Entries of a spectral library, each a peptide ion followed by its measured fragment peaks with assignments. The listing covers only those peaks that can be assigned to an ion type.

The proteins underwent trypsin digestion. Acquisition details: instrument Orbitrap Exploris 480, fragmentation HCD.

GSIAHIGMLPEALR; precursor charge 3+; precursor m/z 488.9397
104.05[5] <imm M>
110.07[6] <imm H>
117.07[3] <a2>
143.12[2] <internal IG-CO>
171.11[6] <internal IG>
175.12[8] <y1>
199.11[5] <internal PE-CO>
209.10[4] <internal AH>
227.10[6] <internal PE>
251.15[2] <internal HI>
284.17[2] <y5-H2O++>
293.17[55] <y5++>
298.14[4] <internal PEA>
322.19[4] <internal IAH>
349.72[2] <y6++>
359.24[19] <y3>
379.21[2] <internal AHIG>
411.23[2] <internal LPEA>
438.25[4] <a5>
439.22[1] <internal HIGM>
466.24[9] <b5>
470.28[2] <y4-H2O>
551.33[3] <a6>
568.32[4] <y5-NH3>
579.33[9] <b6>
585.34[100] <y5>
604.34[1] <y11++>
636.35[18] <b7>
739.39[9] <a8>
749.38[5] <b8-H2O>
767.39[34] <b8>
852.48[3] <a9>
880.47[7] <b9>
886.49[7] <y8>
999.58[3] <y9>
Confidence: very strong

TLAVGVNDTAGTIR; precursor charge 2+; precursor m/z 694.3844
129.10[17] <internal VG-CO>
143.12[13] <internal AV-CO>
157.10[2] <internal VG>
171.11[8] <internal AV>
175.12[5] <y1>
187.14[44] <a2>
215.14[53] <b2>
228.14[5] <internal AVG>
286.18[51] <b3>
357.25[4] <a4>
385.25[3] <b4>
414.27[2] <a5>
424.26[5] <b5-H2O>
442.27[3] <b5>
446.27[4] <y4>
517.31[6] <y5>
551.80[5] <y11++>
618.36[16] <y6>
715.38[2] <y7-H2O>
733.39[10] <y7>
830.40[3] <y8-NH3>
847.43[49] <y8>
946.51[16] <y9>
986.50[5] <y10-NH3>
1003.52[100] <y10>
1102.59[28] <y11>
1173.63[34] <y12>
Confidence: very strong

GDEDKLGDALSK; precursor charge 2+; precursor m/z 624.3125
102.06[16] <imm E>
129.10[91] <y1-H2O>
130.09[14] <y1-NH3>
147.11[41] <y1>
173.06[27] <b2>
216.13[21] <y2-H2O>
234.15[84] <y2>
244.13[21] <internal DK>
245.08[12] <internal DE>
302.10[14] <b3>
347.23[16] <y3>
357.18[7] <internal LGDA>
416.25[19] <y8++>
417.12[20] <b4>
418.27[48] <y4>
473.77[24] <y9++>
527.21[8] <b5-H2O>
529.28[40] <y10-H2O++>
533.30[7] <y5>
538.29[38] <y10++>
545.22[14] <b5>
590.31[99] <y6>
595.80[17] <y11++>
615.30[39] <precursor-H2O++>
640.29[19] <b6-H2O>
658.31[39] <b6>
685.39[9] <y7-H2O>
703.40[100] <y7>
715.33[7] <b7>
830.35[32] <b8>
901.39[38] <b9>
946.52[29] <y9>
996.47[7] <b10-H2O>
1014.47[30] <b10>
1075.57[8] <y10>
1101.51[13] <b11>
Confidence: very strong

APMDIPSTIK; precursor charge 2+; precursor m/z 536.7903
104.05[7] <imm M>
129.10[3] <y1-H2O>
130.09[3] <y1-NH3>
141.10[28] <a2>
147.11[8] <y1>
169.10[21] <b2>
201.11[16] <internal PM-CO>
229.10[10] <internal PM>
247.08[4] <internal MD>
260.20[4] <y2>
268.13[2] <internal PST-H2O>
282.13[2] <b3-H2O>
286.14[2] <internal PST>
300.13[3] <b3>
344.13[15] <internal PMD>
360.16[2] <internal MDI>
361.24[2] <y3>
399.22[3] <internal IPST>
415.16[10] <b4>
448.28[2] <y4>
457.21[8] <internal PMDI>
492.27[3] <y9-H2O++>
500.25[6] <a5>
501.27[100] <y9++>
527.32[2] <y5-H2O>
528.25[6] <b5>
545.33[59] <y5>
658.41[22] <y6>
773.44[56] <y7>
904.48[66] <y8>
1001.53[6] <y9>
Confidence: very strong